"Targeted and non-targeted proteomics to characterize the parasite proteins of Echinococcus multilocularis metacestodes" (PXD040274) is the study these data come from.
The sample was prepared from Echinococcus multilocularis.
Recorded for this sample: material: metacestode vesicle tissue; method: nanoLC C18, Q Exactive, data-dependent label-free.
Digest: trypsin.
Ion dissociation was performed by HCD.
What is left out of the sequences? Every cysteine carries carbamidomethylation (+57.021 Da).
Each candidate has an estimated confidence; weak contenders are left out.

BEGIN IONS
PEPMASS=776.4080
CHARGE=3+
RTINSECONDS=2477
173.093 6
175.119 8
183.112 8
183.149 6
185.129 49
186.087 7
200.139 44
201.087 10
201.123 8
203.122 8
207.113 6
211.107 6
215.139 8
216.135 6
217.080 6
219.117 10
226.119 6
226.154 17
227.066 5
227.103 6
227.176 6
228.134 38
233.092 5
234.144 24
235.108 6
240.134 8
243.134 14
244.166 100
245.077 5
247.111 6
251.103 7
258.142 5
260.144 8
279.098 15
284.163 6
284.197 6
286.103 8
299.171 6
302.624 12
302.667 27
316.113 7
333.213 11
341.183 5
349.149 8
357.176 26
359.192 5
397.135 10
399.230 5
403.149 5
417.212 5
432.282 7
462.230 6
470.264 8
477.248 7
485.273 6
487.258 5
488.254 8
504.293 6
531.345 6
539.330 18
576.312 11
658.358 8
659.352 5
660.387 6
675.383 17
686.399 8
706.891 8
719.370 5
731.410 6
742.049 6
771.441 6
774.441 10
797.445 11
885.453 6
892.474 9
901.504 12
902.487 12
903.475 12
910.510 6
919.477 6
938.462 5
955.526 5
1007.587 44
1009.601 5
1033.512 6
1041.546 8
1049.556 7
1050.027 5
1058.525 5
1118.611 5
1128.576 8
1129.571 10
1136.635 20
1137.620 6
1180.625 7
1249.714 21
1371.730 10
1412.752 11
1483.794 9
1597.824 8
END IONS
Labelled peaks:
234.144,y2 +SK
333.213,y3 +V
432.282,y4 +V
531.345,y5 +V
660.387,y6 +E
797.445,y7 +H
399.230,y7++
1007.587,y9 +PL
504.293,y9++
1136.635,y10 +E
1249.714,y11 +L
1412.752,y12 +Y
706.891,y12++
1483.794,y13 +A
185.129,b2 +IA
216.135,y2-H2O
1118.611,y10-H2O
299.171,internal LNA
316.113,internal AED
349.149,internal NAY
403.149,internal AEDS
477.248,internal EPLH
576.312,internal PLHEV
675.383,internal PLHEVV
Best match: IAEDSTLNAYLEPLHEVVVSK
Match probability: 99%
Next best: -
Modifications: none | Precursor error: -1.5 ppm | Explained intensity: 29% | Cleavages seen: 12 of 20 | Residues whose order the peaks leave open: I1-A2, E3-N8, P13-L14, S20-K21
Likely co-fragmented peptide: NLELLEKNPEMLGLLMKDPK (3+), giving b2 228.134, y2 244.166, b3 357.176, y3 359.192, b4 470.264, y6 731.410, b10 1180.625, y12 1371.730